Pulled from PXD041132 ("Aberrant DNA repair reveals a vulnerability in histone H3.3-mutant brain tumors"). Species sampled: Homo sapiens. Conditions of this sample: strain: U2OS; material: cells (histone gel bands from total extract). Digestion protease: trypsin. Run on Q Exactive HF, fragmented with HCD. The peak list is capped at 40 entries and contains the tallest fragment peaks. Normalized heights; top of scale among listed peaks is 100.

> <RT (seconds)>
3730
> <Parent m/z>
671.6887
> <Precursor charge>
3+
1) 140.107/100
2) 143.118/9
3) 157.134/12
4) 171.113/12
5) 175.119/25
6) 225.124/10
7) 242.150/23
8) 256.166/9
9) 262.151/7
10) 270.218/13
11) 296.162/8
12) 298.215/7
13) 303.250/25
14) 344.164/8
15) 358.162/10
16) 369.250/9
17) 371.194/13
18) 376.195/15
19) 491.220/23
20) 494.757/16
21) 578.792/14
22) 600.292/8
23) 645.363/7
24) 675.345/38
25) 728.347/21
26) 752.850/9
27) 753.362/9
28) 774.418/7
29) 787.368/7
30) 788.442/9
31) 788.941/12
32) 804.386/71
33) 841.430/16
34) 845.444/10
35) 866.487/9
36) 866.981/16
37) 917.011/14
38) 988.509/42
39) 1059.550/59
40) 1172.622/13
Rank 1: IQELEDLLAK[Propionyl]EK[Propionyl]DNSR
Reliability: 90%
Mods: propionylation on K10 and propionylation on K12; Formula: C86H145N23O32; Matched intensity: 57%; Backbone bonds with an ion: 12 of 15; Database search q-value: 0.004; From protein: Lamin-B1 (LMNB1, P20700); Protein's organism: Homo sapiens; Measured neutral mass: 2012.044 Da
Marked peaks: 175.119 [y1], 225.124 [b2-NH3], 242.150 [b2], 256.166 [int. AK[Propionyl]], 262.151 [y2], 298.215 [int. LLA], 358.162 [int. LED], 369.250 [int. LAK[Propionyl]], 371.194 [b3], 376.195 [y3], 491.220 [y4], 494.757 [y7++], 675.345 [y5], 728.347 [b6], 804.386 [y6], 841.430 [b7], 988.509 [y7], 1059.550 [y8], 1172.622 [y9]